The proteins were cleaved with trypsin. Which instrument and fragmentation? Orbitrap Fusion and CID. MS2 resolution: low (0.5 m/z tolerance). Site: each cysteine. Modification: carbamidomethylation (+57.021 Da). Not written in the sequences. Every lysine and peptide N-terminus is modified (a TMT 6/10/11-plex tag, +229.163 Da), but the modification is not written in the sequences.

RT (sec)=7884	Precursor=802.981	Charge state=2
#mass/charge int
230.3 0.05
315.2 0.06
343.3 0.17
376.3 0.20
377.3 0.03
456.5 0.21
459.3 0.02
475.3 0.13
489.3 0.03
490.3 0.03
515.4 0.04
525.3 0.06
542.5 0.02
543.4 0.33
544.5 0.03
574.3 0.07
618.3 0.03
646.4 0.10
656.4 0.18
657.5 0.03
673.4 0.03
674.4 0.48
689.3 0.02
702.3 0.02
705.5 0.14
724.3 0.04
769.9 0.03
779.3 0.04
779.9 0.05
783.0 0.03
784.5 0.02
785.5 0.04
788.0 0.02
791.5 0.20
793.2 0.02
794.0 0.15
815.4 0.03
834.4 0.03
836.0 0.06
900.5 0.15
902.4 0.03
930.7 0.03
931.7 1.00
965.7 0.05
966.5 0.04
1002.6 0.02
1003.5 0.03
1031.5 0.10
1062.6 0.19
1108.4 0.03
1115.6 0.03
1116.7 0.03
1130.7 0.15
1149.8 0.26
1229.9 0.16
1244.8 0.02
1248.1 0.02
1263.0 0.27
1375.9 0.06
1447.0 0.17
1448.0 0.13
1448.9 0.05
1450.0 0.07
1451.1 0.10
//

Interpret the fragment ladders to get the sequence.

A neutral mass of 1603.947 Da follows from the precursor at m/z 802.981 with charge 2+.

In the y series, reading runs from the C-terminus and begins at water plus a proton (19.018):
y1 376.3: +357.3 = K(+229.16)
y2 475.3: +99.0 = V
y3 574.3: +99.0 = V
y4 705.5: +131.2 = M
y5 834.4: +128.9 = E
y6 931.7: +97.3 = P
y7 1062.6: +130.9 = M
y8 1149.8: +87.2 = S
y9 1263.0: +113.2 = L/I
From the last y ion to the intact peptide (MH+): 342.0 = L/I with the terminal +229.16

b series, read from the N-terminus, beginning at a proton (1.007):
b1 343.3: +342.3 = L/I with the terminal +229.16
b2 456.5: +113.2 = L/I
b3 543.4: +86.9 = S
b4 674.4: +131.0 = M
b6 900.5: +226.1 = a gap that may be E + P, or L/I + L/I (this step gives no order)
b7 1031.5: +131.0 = M
b8 1130.7: +99.2 = V
b9 1229.9: +99.2 = V
Last b -> MH+ - H2O (whole peptide): 357.0 = K(+229.16)

Spectrum assigned to LLSMPEMVVK (calc. 1603.945 Da). The ladders do not distinguish L from I.

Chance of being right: 99%
Peak identities:
y1+: 376.3
y2+: 475.3
y3+: 574.3
y4+: 705.5
y5+: 834.4
y6+: 931.7
y7+: 1062.6
y8+: 1149.8
y9+: 1263.0
b1+: 343.3
b2+: 456.5
b3+: 543.4
b4+: 674.4
b6+: 900.5
b7+: 1031.5
b8+: 1130.7
b9+: 1229.9
y9-H2O+: 1244.8
b3-H2O+: 525.3
b4-H2O+: 656.4
a1+: 315.2
a3+: 515.4
a4+: 646.4
a7+: 1003.5
parent-H2O++: 794.0
y1+ isotope: 377.3
b3+ isotope: 544.5
b4-H2O+ isotope: 657.5